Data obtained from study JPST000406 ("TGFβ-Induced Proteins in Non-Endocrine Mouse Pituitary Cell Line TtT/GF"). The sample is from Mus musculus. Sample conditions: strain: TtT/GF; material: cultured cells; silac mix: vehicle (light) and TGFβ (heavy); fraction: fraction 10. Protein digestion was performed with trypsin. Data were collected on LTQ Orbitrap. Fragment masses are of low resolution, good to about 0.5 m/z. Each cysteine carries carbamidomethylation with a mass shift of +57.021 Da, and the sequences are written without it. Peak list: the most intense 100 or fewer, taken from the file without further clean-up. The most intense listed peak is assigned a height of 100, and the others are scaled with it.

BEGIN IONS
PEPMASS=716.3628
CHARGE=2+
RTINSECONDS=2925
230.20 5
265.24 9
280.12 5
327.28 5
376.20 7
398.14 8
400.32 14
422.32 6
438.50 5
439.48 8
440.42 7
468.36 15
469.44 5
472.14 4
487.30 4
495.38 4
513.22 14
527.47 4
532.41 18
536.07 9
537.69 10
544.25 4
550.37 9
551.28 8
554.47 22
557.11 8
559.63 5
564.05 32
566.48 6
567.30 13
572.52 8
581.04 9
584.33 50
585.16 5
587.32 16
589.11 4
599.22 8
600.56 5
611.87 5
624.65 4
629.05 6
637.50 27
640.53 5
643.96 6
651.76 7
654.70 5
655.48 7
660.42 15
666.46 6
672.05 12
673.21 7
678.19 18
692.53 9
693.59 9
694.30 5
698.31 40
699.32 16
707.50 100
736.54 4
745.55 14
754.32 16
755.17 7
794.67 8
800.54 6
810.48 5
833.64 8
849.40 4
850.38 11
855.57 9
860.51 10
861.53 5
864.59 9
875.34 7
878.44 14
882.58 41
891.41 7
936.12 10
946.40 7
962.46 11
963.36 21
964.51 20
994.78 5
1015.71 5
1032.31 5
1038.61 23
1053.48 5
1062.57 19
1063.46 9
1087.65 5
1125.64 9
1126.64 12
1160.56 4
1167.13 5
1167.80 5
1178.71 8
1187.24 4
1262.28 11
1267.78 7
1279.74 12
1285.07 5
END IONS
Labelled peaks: 265.24 [b2], 376.20 [b3-H2O], 422.32 [y3-H2O], 532.41 [b5-H2O], 550.37 [b5], 554.47 [y4], 584.33 [y10++], 660.42 [b6-H2O], 678.19 [b6], 707.50 [precursor-H2O++], 736.54 [y6-H2O], 754.32 [y6], 755.17 [y6 isotope], 860.51 [b8-H2O], 878.44 [b8], 882.58 [y7], 1038.61 [y9], 1160.56 [b10-H2O], 1178.71 [b10], 1279.74 [b11]
Ranked matches:
1. YTEGVQSLNWTK[+6.0201] - 99%
Precursor error: -1.9 ppm
Neutral mass: 1430.711 Da